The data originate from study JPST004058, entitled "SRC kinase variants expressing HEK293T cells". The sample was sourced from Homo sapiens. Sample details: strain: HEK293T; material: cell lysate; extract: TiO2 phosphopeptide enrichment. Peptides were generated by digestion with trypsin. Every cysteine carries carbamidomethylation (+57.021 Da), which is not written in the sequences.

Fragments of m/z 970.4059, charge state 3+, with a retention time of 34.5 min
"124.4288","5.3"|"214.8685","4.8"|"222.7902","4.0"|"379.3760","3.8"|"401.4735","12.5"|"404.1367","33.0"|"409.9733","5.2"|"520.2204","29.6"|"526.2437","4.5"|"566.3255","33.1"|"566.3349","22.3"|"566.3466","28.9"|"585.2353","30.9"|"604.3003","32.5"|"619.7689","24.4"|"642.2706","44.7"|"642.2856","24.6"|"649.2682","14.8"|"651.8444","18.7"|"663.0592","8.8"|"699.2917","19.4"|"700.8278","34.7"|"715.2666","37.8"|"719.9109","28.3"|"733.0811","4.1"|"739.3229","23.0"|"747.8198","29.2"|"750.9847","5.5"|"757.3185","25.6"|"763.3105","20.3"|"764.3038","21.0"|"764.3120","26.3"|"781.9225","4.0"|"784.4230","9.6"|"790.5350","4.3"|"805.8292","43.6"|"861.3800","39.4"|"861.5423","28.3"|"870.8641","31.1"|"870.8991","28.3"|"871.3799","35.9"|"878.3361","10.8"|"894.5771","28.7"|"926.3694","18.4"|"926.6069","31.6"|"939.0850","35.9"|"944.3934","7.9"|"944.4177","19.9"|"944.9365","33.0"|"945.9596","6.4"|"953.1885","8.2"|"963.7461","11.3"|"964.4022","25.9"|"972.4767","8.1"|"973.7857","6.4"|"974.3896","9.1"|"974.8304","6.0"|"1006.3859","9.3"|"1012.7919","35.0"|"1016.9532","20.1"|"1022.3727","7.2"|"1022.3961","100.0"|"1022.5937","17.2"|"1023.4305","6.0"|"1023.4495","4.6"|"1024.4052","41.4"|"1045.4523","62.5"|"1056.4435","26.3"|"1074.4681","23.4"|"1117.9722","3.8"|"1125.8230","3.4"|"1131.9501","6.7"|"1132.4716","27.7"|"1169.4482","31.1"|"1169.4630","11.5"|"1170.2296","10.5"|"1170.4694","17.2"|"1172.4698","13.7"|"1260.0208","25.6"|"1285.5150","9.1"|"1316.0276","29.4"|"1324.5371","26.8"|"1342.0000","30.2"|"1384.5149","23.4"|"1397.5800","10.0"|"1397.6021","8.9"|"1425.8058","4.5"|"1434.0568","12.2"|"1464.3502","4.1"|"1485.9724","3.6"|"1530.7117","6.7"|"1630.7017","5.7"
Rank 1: KPATPAEDDEDDDIDLFGSDNEEEDK (probable, 90%)
Mods: none; Calculated mass: 2908.1894 Da; Precursor error: +2.2 ppm; Protein: Elongation factor 1-delta (EEF1D, P29692); Position in protein: 144-169; Taxon: Homo sapiens; Measured neutral mass: 2908.196 Da
Annotated peaks:
1022.3961	y9
805.8292	b15-NH3(2+)
566.3255	b6
870.8641	b16(2+)
585.2353	y10(2+)
520.2204	y4
1316.0276	b24-NH3(2+)
747.8198	b14-H2O(2+)
1324.5371	b24(2+)
964.4022	prec-H2O(3+)
1260.0208	b23(2+)
763.3105	y6
944.4177	b17(2+)
699.2917	y12(2+)
649.2682	y5
1169.4630	y10
878.3361	y7
1397.5800	y12